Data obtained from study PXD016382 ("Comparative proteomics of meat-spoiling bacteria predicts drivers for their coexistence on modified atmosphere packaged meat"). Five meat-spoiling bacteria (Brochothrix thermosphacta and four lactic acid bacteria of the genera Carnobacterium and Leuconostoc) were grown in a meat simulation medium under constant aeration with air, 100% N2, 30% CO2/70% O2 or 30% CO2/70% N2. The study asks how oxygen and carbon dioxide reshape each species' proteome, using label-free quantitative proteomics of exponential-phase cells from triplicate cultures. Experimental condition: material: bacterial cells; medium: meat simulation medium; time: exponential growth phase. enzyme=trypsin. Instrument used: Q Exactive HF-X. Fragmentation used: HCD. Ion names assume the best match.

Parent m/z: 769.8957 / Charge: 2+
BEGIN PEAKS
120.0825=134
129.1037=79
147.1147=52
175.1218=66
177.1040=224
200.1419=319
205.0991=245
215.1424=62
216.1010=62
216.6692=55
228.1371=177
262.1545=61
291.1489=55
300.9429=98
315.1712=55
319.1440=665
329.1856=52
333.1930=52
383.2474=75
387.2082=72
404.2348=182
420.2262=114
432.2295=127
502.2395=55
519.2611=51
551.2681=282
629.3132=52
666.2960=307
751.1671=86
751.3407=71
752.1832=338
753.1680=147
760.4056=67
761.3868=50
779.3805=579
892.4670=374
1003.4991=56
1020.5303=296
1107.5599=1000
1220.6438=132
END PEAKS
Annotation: y1 +R at 175.1218, y2 +S at 262.1545, y3 +A at 333.1930, y4 +S at 420.2262, y5 +M at 551.2681, y6 +D at 666.2960, y7 +L at 779.3805, y8 +I at 892.4670, y9 +Q at 1020.5303, y10 +S at 1107.5599, y11 +I at 1220.6438, b2 +GF at 205.0991, b3 +N at 319.1440, b4 +I at 432.2295, b5 +S at 519.2611, b7 +QI at 760.4056, y9-NH3 at 1003.4991, b5-NH3 at 502.2395, b6-H2O at 629.3132, a2 at 177.1040, a3 at 291.1489, a4 at 404.2348, precursor-NH3++ at 761.3868, internal-NI-CO at 200.1419, internal-SQ at 216.1010, internal-NI at 228.1371, internal-NIS at 315.1712, internal-ISQ at 329.1856, F immonium at 120.0825
Proposed sequence: GFNISQILDMSASR
Confidence: firm, 99%
Monoisotopic mass: 1537.7559 Da; Backbone bonds with an ion: 12 of 13; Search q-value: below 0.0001; From protein: UvrABC system protein A (uvrA, A0A9Q3SZ75); Position in protein: 787-800; Taxon: Leuconostoc gasicomitatum; Observed mass: 1537.777 Da; Order not shown by the fragments: G1-F2